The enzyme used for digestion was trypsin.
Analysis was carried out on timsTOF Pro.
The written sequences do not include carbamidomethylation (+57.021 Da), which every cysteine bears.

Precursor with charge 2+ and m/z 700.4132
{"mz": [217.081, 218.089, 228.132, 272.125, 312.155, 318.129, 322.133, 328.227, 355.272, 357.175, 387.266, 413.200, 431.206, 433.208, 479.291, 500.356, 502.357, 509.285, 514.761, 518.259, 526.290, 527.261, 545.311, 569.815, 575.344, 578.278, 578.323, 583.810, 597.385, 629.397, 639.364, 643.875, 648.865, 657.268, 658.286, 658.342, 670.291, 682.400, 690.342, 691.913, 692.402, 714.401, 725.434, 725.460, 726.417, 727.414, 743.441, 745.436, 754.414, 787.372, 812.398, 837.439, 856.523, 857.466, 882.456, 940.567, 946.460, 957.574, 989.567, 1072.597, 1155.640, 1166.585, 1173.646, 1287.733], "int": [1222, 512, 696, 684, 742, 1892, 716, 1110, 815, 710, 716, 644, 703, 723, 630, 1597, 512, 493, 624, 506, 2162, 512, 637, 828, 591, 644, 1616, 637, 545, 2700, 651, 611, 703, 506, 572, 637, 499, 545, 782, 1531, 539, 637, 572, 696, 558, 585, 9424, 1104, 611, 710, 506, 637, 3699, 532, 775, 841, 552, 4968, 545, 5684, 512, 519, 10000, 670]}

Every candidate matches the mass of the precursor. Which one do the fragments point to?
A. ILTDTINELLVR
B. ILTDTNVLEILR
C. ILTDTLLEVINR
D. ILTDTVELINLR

Answer A: ILTDTINELLVR. For the b and y ions, the match counts are 11 for A, 8 for B, 8 for C and 7 for D.

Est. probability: 99%
Interpreted peaks: int TD = 217.08 | int IN = 228.13 | int TDT = 318.13 | b3 = 328.23 | int INE = 357.18 | y3 = 387.27 | y8²⁺ = 479.29 | y4 = 500.36 | b5-H2O = 526.29 | y10-H2O²⁺ = 578.32 | y5 = 629.40 | b6-H2O = 639.36 | y11²⁺ = 643.88 | y6-H2O = 725.43 | y6-NH3 = 726.42 | y6 = 743.44 | y7 = 856.52 | b8-H2O = 882.46 | y8 = 957.57 | y9 = 1072.60 | y10-H2O = 1155.64 | y10 = 1173.65